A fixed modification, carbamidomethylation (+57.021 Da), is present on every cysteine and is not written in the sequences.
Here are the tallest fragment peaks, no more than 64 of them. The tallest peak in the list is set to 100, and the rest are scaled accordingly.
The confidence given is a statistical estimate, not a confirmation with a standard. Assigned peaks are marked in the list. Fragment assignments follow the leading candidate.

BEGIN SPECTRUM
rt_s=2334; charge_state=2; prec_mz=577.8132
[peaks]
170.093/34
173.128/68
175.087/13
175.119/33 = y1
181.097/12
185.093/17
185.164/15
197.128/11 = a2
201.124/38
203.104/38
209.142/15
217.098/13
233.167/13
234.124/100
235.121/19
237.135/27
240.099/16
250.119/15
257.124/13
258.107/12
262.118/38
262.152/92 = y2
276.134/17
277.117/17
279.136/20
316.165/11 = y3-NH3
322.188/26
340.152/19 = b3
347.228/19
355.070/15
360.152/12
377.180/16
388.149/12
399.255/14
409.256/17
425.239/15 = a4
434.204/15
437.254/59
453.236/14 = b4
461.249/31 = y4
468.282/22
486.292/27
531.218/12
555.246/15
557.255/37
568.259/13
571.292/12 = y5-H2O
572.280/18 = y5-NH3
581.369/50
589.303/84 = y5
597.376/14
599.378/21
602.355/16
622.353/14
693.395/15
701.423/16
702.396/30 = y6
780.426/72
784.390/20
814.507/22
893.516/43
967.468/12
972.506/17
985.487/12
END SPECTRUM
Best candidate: (pyro)-QLDLIQQASR (confidence 99%)
Mass error: +2.3 ppm | Share of listed intensity explained: 23% | From protein: Polycystin family receptor for egg jelly (LOC101688275, A0A8U0NBS7) | Stretches of unproven order: Q1-D3, Q7-A8

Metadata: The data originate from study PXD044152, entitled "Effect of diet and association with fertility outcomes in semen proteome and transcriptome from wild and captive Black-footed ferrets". Source organism: Mustela nigripes. Sample details: material: semen (pooled by diet group); method: C18 nanoLC 60 min, Orbitrap Exploris 480, data-dependent acquisition. The enzyme used for digestion was trypsin.